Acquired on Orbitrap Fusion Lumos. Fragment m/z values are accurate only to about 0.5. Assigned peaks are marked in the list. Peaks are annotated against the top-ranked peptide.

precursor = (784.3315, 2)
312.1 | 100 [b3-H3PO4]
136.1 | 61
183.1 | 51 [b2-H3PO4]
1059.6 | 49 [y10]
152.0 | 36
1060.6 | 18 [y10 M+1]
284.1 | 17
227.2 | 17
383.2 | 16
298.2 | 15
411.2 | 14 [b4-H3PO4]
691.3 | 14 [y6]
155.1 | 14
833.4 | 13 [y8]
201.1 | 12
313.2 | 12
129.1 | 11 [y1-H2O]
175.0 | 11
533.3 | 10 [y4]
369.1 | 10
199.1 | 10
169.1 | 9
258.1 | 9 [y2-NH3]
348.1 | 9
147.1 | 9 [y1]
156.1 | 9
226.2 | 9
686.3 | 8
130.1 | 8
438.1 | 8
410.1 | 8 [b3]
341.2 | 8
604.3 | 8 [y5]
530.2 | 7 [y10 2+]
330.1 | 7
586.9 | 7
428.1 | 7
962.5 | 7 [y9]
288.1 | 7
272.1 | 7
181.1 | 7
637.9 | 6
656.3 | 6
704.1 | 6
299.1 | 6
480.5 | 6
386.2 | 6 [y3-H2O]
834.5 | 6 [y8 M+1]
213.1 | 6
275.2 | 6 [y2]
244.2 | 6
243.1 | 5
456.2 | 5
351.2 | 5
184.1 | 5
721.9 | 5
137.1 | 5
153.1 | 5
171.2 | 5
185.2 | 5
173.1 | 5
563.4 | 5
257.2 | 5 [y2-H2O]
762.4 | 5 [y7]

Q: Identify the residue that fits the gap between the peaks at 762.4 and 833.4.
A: A residue mass of 71.0, that of alanine (A), matches the observed gap of 71.0.

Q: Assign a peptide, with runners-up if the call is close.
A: (ac)-S(ph)AEVPEAASAEEQK, very high

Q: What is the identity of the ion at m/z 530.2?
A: The signal at m/z 530.2 corresponds to y10 2+, namely the last 10 residues (PEAASAEEQK), charge 2+.

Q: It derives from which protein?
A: cAMP-regulated phosphoprotein 19 (Arpp19, P56212), residues 2 to 15.

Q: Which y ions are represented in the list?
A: y1, y2, y4, y5, y6, y7, y8, y9 and y10.